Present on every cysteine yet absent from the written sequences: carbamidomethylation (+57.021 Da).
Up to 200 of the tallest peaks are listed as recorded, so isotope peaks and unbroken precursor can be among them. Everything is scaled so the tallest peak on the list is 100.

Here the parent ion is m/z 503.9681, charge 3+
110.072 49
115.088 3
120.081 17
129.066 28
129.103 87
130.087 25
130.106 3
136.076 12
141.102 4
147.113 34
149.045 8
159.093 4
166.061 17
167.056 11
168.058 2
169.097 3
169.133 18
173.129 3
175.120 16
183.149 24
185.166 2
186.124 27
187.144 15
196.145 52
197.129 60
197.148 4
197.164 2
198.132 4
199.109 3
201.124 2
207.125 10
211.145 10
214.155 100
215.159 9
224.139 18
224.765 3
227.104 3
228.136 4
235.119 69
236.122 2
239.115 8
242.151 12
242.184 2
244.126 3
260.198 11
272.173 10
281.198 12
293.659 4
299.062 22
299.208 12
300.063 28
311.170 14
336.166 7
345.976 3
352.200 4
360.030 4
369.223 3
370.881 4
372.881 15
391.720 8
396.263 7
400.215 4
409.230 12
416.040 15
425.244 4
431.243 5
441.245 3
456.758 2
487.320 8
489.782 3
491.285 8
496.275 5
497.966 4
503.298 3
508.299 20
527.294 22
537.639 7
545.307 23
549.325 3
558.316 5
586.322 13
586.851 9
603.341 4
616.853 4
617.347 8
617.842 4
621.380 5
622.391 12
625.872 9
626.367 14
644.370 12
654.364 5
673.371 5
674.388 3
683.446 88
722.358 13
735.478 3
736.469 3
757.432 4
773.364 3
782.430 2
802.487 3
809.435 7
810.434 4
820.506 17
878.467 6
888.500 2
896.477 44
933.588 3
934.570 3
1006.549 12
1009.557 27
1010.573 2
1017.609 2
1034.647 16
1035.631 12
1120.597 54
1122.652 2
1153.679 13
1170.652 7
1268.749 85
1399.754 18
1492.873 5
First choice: QIPHTLHPVNLLK, probability 99%
Modifications: none
Error: -0.2 ppm
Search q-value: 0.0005
Protein: Maleylacetoacetate isomerase (BJF96_g5659, A0A2J8C1H7)
Precursor neutral mass: 1508.882 Da
Order taken from the database: Q1-I2, P3-H4, P8-V9
Explained peaks:
imm H: 110.072
y1-H2O: 129.103
y1-NH3: 130.087
y1-H2O M+1: 130.106
y1: 147.113
y3²⁺: 187.144
a2: 214.155
a2 M+1: 215.159
b2-H2O: 224.139
b2: 242.151
y2: 260.198
internal PVN: 311.170
internal PHT: 336.166
internal HTL: 352.200
y4: 487.320
prec-H2O³⁺: 497.966
b11-H2O²⁺: 616.853
b11-NH3²⁺: 617.347
y11-H2O²⁺: 625.872
y11-NH3²⁺: 626.367
b6-NH3: 673.371
y6: 683.446
y7: 820.506
y8: 933.588
b9-NH3: 1006.549
y9-NH3: 1017.609
y9: 1034.647
b10-NH3: 1120.597
y10-H2O: 1153.679
y11: 1268.749

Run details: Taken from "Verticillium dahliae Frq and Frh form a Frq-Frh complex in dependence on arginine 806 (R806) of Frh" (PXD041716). Sample source (organism): Verticillium dahliae JR2. The study tests whether the clock proteins Frq and Frh of the plant pathogenic fungus Verticillium dahliae form a complex, and whether this depends on arginine 806 of Frh. GFP pull-downs from strains expressing Frh-GFP or Frh(R806H)-GFP were compared with a wild-type control carrying free GFP, in three biological replicates. The protease here was trypsin. Instrument: Q Exactive HF. Multiply charged fragments may be listed at their singly charged m/z, since the data were charge-deconvoluted.